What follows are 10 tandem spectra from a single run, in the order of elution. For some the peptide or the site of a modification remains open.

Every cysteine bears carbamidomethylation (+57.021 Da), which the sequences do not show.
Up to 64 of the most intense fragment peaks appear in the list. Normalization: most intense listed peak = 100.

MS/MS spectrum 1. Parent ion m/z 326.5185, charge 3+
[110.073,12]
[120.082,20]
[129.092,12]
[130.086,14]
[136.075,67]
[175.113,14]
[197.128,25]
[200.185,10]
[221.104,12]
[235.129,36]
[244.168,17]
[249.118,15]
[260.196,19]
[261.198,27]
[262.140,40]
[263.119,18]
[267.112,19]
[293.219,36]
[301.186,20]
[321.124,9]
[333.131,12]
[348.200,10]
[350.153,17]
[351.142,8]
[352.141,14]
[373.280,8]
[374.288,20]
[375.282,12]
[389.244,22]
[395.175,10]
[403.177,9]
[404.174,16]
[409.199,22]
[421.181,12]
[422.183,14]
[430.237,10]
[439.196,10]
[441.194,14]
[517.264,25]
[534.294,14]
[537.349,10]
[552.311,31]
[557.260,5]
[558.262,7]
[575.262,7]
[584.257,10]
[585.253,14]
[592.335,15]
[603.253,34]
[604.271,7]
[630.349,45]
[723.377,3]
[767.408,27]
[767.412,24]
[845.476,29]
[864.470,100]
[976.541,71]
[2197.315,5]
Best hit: IPHLSEGPK
Match confidence: very high, 99%
Could also be: n/a
Fragment ions: 864.470 y8, 630.349 y6, 767.408 y7, 517.264 y5, 301.186 y3, 244.168 y2, 130.086 y1-NH3, 110.073 H immonium, 430.237 y4, 348.200 b3

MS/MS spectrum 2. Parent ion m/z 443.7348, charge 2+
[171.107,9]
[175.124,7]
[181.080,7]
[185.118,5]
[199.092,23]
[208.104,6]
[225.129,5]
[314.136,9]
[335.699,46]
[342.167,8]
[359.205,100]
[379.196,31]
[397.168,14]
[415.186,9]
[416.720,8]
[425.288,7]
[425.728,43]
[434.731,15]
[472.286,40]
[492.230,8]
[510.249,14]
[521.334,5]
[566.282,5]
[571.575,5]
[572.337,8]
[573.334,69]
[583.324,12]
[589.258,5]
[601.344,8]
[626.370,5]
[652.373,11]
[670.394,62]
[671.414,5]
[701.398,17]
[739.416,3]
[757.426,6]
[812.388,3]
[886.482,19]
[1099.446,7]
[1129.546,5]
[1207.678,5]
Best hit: [+42.0106]-SSPTIPSR
Match confidence: very high, 99%
Could also be: n/a
Fragment ions: 359.205 y3, 573.334 y5, 670.394 y6, 335.699 y6++, 472.286 y4, 434.731 prec-H2O++, 397.168 b4-H2O, 510.249 b5-H2O, 652.373 y6-H2O, 314.136 b3, 415.186 b4, 757.426 y7, 739.416 y7-H2O

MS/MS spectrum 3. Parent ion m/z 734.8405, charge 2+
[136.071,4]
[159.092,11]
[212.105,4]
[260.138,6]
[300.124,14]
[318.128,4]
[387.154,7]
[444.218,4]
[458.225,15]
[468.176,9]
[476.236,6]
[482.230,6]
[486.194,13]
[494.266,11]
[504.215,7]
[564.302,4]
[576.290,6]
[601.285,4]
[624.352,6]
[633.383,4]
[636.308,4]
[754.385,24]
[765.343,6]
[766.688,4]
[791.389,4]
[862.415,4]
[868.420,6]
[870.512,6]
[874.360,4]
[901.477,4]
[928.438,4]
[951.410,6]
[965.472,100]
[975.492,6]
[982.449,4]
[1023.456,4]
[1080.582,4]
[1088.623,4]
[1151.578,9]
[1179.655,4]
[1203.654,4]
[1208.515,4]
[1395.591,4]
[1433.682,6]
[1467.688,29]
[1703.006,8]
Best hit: ESTWPNPYPYSK
Match confidence: high, 90%
Could also be: n/a
Fragment ions: 965.472 y8, 754.385 y6, 300.124 b3-H2O, 486.194 b4-H2O, 159.092 W immonium, 494.266 y4, 1151.578 y9, 504.215 b4, 576.290 y9++, 868.420 y7, 212.105 internal PN, 318.128 b3

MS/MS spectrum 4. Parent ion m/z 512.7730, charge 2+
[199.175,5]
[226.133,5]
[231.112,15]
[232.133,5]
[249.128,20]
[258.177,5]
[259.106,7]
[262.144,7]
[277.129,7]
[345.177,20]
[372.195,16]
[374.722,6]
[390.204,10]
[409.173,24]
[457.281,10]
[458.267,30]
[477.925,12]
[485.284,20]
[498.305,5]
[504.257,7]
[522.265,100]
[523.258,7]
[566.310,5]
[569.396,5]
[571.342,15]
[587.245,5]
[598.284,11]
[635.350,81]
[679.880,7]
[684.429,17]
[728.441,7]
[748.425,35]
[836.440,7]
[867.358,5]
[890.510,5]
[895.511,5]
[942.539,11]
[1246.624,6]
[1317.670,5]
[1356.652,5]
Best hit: EFLILM[+15.9949]DK
Match confidence: very high, 99%
Could also be: n/a
Fragment ions: 522.265 y4, 635.350 y5, 748.425 y6, 458.267 y4-CH4SO, 409.173 y3, 485.284 b4-H2O, 249.128 a2, 372.195 b3-H2O, 390.204 b3, 259.106 b2-H2O, 262.144 y2, 504.257 prec-NH3++, 374.722 y6++, 895.511 y7

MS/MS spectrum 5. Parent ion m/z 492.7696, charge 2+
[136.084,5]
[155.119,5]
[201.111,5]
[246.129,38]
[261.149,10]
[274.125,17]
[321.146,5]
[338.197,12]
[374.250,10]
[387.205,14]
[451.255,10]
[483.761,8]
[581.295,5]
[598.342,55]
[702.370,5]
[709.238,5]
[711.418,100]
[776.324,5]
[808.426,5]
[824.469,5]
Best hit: CLLFIYR
Match confidence: moderate, 75%
Could also be: n/a
Fragment ions: 711.418 y5, 598.342 y4, 246.129 a2, 274.125 b2, 387.205 b3, 483.761 prec-H2O++

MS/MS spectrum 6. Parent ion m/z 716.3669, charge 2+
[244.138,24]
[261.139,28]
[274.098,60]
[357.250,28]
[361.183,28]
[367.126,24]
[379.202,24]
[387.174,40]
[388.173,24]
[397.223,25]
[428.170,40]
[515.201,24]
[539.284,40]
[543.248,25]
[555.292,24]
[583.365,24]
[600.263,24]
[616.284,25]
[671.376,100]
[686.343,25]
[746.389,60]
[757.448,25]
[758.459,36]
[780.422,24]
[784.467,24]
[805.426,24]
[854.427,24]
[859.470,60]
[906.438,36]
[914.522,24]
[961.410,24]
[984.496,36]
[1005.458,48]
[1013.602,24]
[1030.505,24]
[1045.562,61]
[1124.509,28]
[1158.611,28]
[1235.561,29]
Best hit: SGELWLDAYLHK
Match confidence: high, 90%
Could also be: n/a
Fragment ions: 1045.562 y8, 274.098 b3, 746.389 y6, 859.470 y7, 1158.611 y9, 686.343 b6

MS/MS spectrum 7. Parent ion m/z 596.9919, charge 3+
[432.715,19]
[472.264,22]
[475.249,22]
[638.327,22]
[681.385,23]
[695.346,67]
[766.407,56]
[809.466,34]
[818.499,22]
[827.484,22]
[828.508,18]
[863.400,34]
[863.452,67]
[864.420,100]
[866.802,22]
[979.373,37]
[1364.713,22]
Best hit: LPTITTVTVPAGYNWR
Match confidence: high, 90%
Could also be: n/a
Fragment ions: 863.400 y7, 809.466 b8-H2O, 475.249 y3, 827.484 b8, 1364.713 y12

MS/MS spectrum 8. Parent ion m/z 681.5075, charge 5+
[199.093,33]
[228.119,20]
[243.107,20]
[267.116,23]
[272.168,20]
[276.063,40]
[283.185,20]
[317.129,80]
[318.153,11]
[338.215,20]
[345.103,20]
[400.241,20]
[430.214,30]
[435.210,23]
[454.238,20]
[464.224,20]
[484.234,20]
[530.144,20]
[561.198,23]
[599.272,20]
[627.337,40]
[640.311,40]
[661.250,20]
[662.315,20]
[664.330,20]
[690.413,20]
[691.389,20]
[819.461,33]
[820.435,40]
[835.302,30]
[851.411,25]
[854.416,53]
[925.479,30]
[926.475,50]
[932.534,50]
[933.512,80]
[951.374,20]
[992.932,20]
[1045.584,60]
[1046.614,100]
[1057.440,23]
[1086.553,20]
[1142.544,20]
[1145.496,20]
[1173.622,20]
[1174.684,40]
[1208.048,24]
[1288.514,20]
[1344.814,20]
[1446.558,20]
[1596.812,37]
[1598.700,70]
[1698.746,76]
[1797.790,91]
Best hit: AIQSLTDTCSDDLSVVTDCMEHALTACHPR
Match confidence: low, 60%
Could also be: n/a
Fragment ions: 1797.790 y15, 1698.746 y14, 854.416 y7, 640.311 y5, 925.479 y8, 272.168 y2, 454.238 y8-H2O++

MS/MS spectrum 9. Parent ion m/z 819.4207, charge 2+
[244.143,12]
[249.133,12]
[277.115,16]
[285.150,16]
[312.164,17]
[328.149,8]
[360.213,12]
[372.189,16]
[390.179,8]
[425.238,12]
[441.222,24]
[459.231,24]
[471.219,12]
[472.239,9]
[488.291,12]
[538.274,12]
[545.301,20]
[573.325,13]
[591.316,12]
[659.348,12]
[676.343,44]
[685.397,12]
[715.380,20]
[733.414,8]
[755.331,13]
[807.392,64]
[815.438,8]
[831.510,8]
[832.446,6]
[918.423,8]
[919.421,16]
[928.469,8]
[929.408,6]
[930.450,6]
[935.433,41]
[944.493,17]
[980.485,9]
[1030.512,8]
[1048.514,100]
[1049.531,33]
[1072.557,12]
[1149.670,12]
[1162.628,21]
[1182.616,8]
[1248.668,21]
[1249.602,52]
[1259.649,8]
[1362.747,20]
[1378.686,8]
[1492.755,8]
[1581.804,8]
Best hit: EFLSLLQMMGQVNK
Match confidence: very high, 99%
Could also be: n/a
Fragment ions: 1048.514 y9, 807.392 y7, 676.343 y6, 935.433 y8, 459.231 b4-H2O, 1248.668 y11, 545.301 y5, 944.493 b8-H2O, 277.115 b2, 372.189 b3-H2O, 488.291 y4, 685.397 b6-H2O, 918.423 y8-NH3

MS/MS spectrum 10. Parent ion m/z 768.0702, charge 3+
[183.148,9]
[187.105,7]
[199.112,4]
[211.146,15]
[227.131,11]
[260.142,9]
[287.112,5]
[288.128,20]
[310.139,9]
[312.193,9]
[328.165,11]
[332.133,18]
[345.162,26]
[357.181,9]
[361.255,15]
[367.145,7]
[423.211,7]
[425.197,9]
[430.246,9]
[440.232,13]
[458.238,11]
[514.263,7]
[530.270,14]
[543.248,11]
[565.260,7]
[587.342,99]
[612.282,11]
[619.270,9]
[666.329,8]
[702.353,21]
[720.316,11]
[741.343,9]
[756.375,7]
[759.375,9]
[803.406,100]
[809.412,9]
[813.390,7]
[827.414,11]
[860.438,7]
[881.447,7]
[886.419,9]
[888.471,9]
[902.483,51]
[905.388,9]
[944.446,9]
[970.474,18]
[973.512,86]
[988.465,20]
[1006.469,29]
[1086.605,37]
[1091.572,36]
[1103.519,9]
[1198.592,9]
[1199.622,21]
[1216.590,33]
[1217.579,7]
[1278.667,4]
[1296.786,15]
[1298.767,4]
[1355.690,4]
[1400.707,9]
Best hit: TWGLFDGQTPLLAVTDPETIK
Match confidence: very high, 99%
Could also be: n/a
Fragment ions: 803.406 y7, 587.342 y5, 973.512 y9, 902.483 y8, 1086.605 y10, 1216.590 b11, 1006.469 b9, 345.162 b3, 702.353 y6, 988.465 b9-H2O, 211.146 internal PL, 440.232 b4-H2O, 458.238 b4, 183.148 internal PL-CO, 1400.707 b13, 1198.592 b11-H2O, 260.142 a2, 312.193 internal TPL, 430.246 a4, 1103.519 b10

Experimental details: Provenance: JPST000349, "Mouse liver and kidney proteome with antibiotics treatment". The sample was prepared from Mus musculus. Proteins were proteolysed with trypsin. Spectra from TripleTOF 5600.